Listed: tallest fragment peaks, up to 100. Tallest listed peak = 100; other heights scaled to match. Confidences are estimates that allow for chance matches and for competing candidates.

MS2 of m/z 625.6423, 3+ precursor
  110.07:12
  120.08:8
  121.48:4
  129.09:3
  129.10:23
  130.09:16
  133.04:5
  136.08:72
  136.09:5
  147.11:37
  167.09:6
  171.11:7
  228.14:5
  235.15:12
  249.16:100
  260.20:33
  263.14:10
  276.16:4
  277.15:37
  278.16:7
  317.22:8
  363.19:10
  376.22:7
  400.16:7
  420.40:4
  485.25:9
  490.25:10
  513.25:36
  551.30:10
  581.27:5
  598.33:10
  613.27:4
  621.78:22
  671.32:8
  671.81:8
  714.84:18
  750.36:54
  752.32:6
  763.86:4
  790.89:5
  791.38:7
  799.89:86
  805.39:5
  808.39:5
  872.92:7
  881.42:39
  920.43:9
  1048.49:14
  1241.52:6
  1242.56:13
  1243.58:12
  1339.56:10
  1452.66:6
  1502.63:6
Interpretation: IYVASVH[+57.0215]QDLSDDDIK
Confidence: probable, 90%
PTMs: carbamidomethylation on H7; Calculated mass: 1873.9058 Da; Error: -0.4 ppm; Matched intensity: 76%; Protein: Poly(U)-binding-splicing factor PUF60 (PUF60, Q9UHX1); Residues: 228-243; Species: Homo sapiens; Order taken from the database: L10-D12
Identified fragments: 147.11 y_1 +K; 260.20 y_2 +I; 490.25 y_4 +DD; 805.39 y_7 +LSD; 920.43 y_8 +D; 1048.49 y_9 +Q; 1242.56 y_10 +H[+57.0215]; 621.78 y_10++; 671.32 y_11++ +V; 714.84 y_12++ +S; 750.36 y_13++ +A; 799.89 y_14++ +V; 881.42 y_15++ +Y; 277.15 b_2 +IY; 376.22 b_3 +V; 129.10 y_1-H2O; 130.09 y_1-NH3; 613.27 y_10-NH3++; 790.89 y_14-H2O++; 791.38 y_14-NH3++; 872.92 y_15-NH3++; 249.16 a_2; 171.11 internal VA; 235.15 internal YV-CO; 263.14 internal YV; 110.07 immonium H; 136.08 immonium Y

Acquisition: Species sampled: Homo sapiens. Sample conditions: material: cell lysate affinity pull-down. Digestion protease: trypsin. Instrument: Q Exactive Plus (fragmentation by HCD).